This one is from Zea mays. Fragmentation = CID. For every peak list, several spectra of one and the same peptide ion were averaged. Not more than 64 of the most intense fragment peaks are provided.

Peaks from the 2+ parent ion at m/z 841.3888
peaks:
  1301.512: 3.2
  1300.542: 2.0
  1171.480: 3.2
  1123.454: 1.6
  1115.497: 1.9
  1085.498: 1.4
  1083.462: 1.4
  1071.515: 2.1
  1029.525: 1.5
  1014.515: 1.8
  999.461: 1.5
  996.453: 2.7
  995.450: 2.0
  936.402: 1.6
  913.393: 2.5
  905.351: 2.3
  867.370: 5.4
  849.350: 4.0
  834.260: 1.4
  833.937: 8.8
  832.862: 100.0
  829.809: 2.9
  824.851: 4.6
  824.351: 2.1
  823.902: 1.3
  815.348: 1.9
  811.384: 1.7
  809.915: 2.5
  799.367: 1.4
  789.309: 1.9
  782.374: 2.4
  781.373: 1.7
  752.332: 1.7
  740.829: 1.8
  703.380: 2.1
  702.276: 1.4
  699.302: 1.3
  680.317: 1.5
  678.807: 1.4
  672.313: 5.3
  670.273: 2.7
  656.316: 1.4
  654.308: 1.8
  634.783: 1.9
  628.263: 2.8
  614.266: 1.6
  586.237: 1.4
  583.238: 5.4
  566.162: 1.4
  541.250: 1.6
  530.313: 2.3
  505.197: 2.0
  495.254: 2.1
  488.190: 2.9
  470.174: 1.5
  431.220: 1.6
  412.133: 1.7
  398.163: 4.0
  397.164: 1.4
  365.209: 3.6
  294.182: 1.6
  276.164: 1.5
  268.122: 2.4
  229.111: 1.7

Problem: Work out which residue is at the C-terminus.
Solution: K = lysine.

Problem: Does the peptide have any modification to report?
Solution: No, none.

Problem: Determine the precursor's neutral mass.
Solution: 1680.763 Da, the result of (m/z minus 1.00728) times 2.

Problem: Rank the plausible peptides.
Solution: {"QGVEWSKDEEEAFK": "99%"}

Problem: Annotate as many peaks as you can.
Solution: 229.111: internal-VE, 268.122: b3-NH3+, 276.164: y2-H2O+, 365.209: y3+, 397.164: b4-NH3+, 583.238: b5-NH3+, 586.237: b10-NH3++, 634.783: y10++, 670.273: b6-NH3+, 699.302: y11++, 752.332: y6+, 832.862: parent-NH3++, 849.350: y7-H2O+, 913.393: b8-NH3+, 995.450: y8+, 1171.480: b10-NH3+